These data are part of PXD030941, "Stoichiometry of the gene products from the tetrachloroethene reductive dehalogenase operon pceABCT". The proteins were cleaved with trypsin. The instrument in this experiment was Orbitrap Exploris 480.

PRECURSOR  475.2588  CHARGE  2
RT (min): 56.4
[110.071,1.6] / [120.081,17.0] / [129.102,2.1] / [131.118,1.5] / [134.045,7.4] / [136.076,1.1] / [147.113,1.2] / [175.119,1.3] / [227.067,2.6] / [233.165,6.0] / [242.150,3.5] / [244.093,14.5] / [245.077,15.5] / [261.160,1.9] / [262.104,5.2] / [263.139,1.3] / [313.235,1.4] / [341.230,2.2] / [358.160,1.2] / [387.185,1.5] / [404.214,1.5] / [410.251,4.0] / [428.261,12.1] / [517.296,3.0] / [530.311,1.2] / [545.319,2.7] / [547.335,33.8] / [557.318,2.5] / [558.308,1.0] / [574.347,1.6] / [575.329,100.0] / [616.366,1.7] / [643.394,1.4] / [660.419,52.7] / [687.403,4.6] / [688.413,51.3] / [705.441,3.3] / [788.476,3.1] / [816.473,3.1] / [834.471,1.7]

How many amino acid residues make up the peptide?
Residue count: 8.

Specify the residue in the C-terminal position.
That is aspartate (D).

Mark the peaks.
y1 134.05 | y2 262.10 | b3 341.23 | b4 428.26 | b5 575.33 | b6 688.41 | b7 816.47 | y2-H2O 244.09 | y2-NH3 245.08 | y3-NH3 358.16 | b4-H2O 410.25 | b5-H2O 557.32 | b5-NH3 558.31 | a3 313.24 | a5 547.34 | a6 660.42 | a7 788.48 | int. FL-CO 233.17 | int. LQ 242.15 | int. FL 261.16 | immonium F 120.08

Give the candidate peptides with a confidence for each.
1. RAISFLQD, probability 99%

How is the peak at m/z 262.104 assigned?
The peak at m/z 262.104 belongs to y2, i.e. the last 2 residues (QD), charge 1+.

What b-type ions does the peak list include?
b3, b4, b5, b6 and b7.